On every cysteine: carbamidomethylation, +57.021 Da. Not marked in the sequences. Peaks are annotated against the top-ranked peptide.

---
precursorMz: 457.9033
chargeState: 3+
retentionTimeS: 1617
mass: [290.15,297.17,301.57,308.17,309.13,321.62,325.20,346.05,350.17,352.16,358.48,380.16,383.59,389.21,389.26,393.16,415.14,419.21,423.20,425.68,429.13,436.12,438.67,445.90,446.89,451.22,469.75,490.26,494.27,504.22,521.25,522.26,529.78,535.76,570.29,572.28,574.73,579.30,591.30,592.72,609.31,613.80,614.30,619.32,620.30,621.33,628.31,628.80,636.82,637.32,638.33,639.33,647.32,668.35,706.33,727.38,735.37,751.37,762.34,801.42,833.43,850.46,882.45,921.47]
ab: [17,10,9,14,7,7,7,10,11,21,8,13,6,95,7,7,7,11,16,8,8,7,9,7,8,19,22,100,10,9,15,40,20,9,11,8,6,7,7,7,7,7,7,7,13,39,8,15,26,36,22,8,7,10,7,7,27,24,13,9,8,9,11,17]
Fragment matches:
ion	m/z
y2	290.15
y3	389.21
y4	490.26
y5	637.32
y6	751.37
y8	921.47
y9^2	529.78
y10^2	579.30
y11^2	636.82
b4	451.22
b5	522.26
b6	621.33
b7	735.37
b8	882.45
y5-H2O	619.32
y5-NH3	620.30
y7-NH3	833.43
y9-NH3^2	521.25
y10-H2O^2	570.29
y11-NH3^2	628.31
a5	494.27
int. VHA	308.17
int. DVH	352.16
int. DVHA	423.20
What it could be:
1. VDVHAVNFTVDR, probability 0.99
Mods: none; Monoisotopic mass: 1370.6943 Da; Mass error: -4.5 ppm; Bonds covered: 10 of 11; Protein match: Sigma 54 modulation protein/ribosomal protein S30EA (yvyD, A0A1G5KGU1); Location: 3-14; Observed mass: 1370.688 Da

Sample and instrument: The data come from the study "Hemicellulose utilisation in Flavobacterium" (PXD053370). The origin of the sample is Flavobacterium sp. F52. Sample conditions: material: whole cells; medium: minimal A medium with glucose. The digestion used trypsin. MS instrument: Orbitrap Fusion.